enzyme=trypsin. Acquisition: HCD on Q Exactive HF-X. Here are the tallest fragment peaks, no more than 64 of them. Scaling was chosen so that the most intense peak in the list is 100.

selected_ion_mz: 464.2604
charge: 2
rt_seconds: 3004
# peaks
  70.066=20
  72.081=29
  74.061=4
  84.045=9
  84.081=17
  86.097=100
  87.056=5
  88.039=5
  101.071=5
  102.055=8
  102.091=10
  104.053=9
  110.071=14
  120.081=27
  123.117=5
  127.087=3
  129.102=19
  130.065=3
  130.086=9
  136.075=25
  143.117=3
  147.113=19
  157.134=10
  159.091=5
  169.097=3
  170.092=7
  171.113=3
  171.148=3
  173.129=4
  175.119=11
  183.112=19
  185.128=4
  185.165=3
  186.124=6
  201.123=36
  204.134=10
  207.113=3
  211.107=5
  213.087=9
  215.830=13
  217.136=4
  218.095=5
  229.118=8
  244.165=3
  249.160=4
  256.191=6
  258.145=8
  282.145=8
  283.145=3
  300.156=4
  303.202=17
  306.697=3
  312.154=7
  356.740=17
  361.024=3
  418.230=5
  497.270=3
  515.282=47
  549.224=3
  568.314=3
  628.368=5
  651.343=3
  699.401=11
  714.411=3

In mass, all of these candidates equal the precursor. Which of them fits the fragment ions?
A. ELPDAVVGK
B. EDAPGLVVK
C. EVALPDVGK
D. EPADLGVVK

Option C, EVALPDVGK. Matched ions (b and y): 3 for A, 1 for B, 10 for C and 1 for D.

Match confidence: 0.99
Labelled peaks:
m/z 86.097: Imm-L/I
m/z 515.282: y_5
m/z 201.123: a_2
m/z 72.081: Imm-V
m/z 70.066: Imm-P
m/z 147.113: y_1
m/z 129.102: y_1-H2O
m/z 303.202: y_3
m/z 84.081: Imm-K-NH3
m/z 699.401: y_7
m/z 157.134: int(AL-CO)
m/z 204.134: y_2
m/z 130.086: y_1-NH3
m/z 213.087: int(PD)
m/z 84.045: Imm-E-H2O
m/z 282.145: b_3-H2O
m/z 258.145: y_5++
m/z 229.118: b_2
m/z 102.055: a_1
m/z 312.154: int(PDV)
m/z 186.124: y_2-H2O
m/z 211.107: b_2-H2O
m/z 88.039: Imm-D
m/z 418.230: y_4
m/z 628.368: y_6
m/z 185.128: int(AL)
m/z 300.156: b_3
m/z 171.113: int(VA)
m/z 497.270: y_5-H2O
m/z 143.117: int(VA-CO)